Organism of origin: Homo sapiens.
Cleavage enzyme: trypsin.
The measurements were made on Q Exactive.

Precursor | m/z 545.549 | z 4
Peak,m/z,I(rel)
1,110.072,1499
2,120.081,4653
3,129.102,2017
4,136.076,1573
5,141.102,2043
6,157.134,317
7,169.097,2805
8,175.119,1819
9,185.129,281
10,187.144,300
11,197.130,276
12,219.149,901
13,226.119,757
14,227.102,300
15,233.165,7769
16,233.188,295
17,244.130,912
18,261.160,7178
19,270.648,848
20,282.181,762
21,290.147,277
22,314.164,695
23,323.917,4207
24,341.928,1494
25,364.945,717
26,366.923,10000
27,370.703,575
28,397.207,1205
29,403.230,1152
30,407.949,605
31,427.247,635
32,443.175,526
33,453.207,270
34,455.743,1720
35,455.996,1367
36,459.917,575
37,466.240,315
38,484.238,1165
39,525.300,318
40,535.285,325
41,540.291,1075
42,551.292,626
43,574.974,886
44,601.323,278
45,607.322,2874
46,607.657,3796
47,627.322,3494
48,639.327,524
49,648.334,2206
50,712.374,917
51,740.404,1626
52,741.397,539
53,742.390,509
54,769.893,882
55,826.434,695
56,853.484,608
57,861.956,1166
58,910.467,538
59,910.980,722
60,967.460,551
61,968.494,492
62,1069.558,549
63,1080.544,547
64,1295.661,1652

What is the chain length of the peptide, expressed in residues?
Residue count: 19.

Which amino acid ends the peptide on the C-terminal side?
R (arginine).

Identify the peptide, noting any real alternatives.
LFVPALDKPETDLLSHLDR 99%

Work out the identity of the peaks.
110.072 immonium H | 120.081 immonium F | 141.102 internal PA-CO | 157.134 internal AL-CO | 169.097 internal PA | 175.119 y_1+ | 185.129 internal AL | 197.130 internal VP | 227.102 internal PE | 233.165 a_2+ | 244.130 internal DK | 261.160 b_2+ | 270.648 y_4++ | 282.181 internal PAL | 290.147 y_2+ | 314.164 y_5++ | 370.703 y_6++ | 397.207 internal PALD | 403.230 y_3+ | 427.247 y_7++ | 443.175 internal PETD | 453.207 internal SHLD | 455.743 y_16++++ | 455.996 y_16++++ 13C | 525.300 internal PALDK | 535.285 y_9++ | 540.291 y_4+ | 551.292 y_14+++ | 574.974 y_15+++ | 607.322 y_16+++ | 607.657 y_16+++ 13C | 627.322 y_5+ | 639.327 y_11-H2O++ | 648.334 y_11++ | 712.374 y_12++ | 740.404 y_6+ | 769.893 y_13++ | 826.434 y_14++ | 853.484 y_7+ | 861.956 y_15++ | 910.467 y_16++ | 1069.558 y_9+ | 1295.661 y_11+